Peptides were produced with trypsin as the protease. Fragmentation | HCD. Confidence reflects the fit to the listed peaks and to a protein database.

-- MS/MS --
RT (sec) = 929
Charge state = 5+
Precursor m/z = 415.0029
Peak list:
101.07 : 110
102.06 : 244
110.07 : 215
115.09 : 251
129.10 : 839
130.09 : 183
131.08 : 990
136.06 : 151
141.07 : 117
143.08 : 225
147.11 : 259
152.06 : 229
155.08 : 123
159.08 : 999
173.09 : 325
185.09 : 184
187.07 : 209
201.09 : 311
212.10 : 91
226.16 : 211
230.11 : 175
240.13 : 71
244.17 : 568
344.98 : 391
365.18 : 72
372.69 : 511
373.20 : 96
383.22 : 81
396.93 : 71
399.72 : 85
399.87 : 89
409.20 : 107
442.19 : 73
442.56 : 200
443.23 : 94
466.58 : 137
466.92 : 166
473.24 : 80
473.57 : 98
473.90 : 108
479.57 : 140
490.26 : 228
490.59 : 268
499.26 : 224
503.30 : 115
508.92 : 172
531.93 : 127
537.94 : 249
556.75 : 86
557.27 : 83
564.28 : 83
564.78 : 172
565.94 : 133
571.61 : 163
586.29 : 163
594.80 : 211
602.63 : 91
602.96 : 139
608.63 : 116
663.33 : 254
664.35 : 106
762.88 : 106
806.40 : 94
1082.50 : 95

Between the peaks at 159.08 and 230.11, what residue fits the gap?
The gap is 71.03, which matches alanine (A), residue mass 71.04.

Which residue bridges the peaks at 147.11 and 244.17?
For a gap of 97.06, the match is proline (P), with residue mass 97.05.

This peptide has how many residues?
Number of residues: 19.

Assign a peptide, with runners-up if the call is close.
SAAETSAQHAEKDNQMKPK - high

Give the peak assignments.
  147.11 y1
  244.17 y2
  503.30 y4
  373.20 y6++
  594.80 y10++
  663.33 y11++
  442.56 y11+++
  762.88 y13++
  508.92 y13+++
  806.40 y14++
  537.94 y14+++
  571.61 y15+++
  159.08 b2
  230.11 b3
  442.19 b9++
  129.10 y1-H2O
  130.09 y1-NH3
  226.16 y2-H2O
  586.29 y10-NH3++
  141.07 b2-H2O
  212.10 b3-H2O
  131.08 a2
  115.09 int. AA-CO
  143.08 int. AA
  173.09 int. AE-CO
  201.09 int. AE
  101.07 imm. Q
  102.06 imm. E
  110.07 imm. H

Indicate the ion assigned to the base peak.
mz=159.08; ion=b2; description=the first 2 residues (SA), charge 1+

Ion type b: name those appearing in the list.
b2, b3 and b9.

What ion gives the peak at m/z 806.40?
m/z 806.40: y14++, the last 14 residues (SAQHAEKDNQMKPK), charge 2+.